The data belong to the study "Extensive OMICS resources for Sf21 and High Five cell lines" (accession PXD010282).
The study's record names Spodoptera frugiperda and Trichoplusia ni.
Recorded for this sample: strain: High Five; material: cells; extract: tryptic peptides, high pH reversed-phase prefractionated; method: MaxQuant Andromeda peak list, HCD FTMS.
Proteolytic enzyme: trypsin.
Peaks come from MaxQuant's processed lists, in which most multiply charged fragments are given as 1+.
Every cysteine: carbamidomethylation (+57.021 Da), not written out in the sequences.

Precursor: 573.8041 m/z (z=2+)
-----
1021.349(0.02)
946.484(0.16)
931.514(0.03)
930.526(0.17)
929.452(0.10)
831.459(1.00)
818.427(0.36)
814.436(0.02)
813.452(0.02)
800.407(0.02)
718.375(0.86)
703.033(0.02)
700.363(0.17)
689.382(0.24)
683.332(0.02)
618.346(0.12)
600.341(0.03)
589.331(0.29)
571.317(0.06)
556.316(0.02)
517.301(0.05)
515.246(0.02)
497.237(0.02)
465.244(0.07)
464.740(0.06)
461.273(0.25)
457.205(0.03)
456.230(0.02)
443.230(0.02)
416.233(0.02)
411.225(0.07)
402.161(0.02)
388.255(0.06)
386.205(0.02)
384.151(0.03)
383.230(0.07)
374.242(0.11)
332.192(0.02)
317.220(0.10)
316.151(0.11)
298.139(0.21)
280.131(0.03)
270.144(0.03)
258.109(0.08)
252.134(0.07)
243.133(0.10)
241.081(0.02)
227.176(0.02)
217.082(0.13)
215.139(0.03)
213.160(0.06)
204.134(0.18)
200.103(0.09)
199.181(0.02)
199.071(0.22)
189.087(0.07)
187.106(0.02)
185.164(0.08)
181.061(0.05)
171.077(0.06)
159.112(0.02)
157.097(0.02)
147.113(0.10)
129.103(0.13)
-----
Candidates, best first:
1) ESVLEQSGIGK (confidence 99%)
Elemental formula: C48H83N13O19; Monoisotopic mass: 1145.5928 Da; Bonds covered: 9 of 10; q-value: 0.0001; Protein: Gem-associated protein 5-like (LOC113507272, A0A7E5WYK4); Residues: 247-257; Protein's organism: Trichoplusia ni; Observed mass: 1145.594 Da; Residues the ladder does not order: E1-S2
Peak assignments:
-----
1021.349(0.02) [?]
946.484(0.16) [?]
931.514(0.03) [?]
930.526(0.17) [y9]
929.452(0.10) [?]
831.459(1.00) [y8]
818.427(0.36) [?]
814.436(0.02) [y8-NH3]
813.452(0.02) [y8-H2O]
800.407(0.02) [?]
718.375(0.86) [y7]
703.033(0.02) [?]
700.363(0.17) [y7-H2O]
689.382(0.24) [?]
683.332(0.02) [?]
618.346(0.12) [?]
600.341(0.03) [?]
589.331(0.29) [y6]
571.317(0.06) [y6-H2O]
556.316(0.02) [?]
517.301(0.05) [?]
515.246(0.02) [?]
497.237(0.02) [?]
465.244(0.07) [?]
464.740(0.06) [?]
461.273(0.25) [y5]
457.205(0.03) [?]
456.230(0.02) [?]
443.230(0.02) [?]
416.233(0.02) [y8(2+)]
411.225(0.07) [b4-H2O]
402.161(0.02) [int(EQSG)]
388.255(0.06) [?]
386.205(0.02) [int(QSGI)]
384.151(0.03) [?]
383.230(0.07) [?]
374.242(0.11) [y4]
332.192(0.02) [?]
317.220(0.10) [y3]
316.151(0.11) [b3]
298.139(0.21) [b3-H2O]
280.131(0.03) [?]
270.144(0.03) [?]
258.109(0.08) [int(EQ)]
252.134(0.07) [?]
243.133(0.10) [int(LE)]
241.081(0.02) [?]
227.176(0.02) [?]
217.082(0.13) [b2]
215.139(0.03) [int(LE-CO)]
213.160(0.06) [int(VL)]
204.134(0.18) [y2]
200.103(0.09) [?]
199.181(0.02) [?]
199.071(0.22) [b2-H2O]
189.087(0.07) [a2]
187.106(0.02) [y2-NH3]
185.164(0.08) [int(VL-CO)]
181.061(0.05) [?]
171.077(0.06) [?]
159.112(0.02) [?]
157.097(0.02) [?]
147.113(0.10) [y1]
129.103(0.13) [y1-H2O]
-----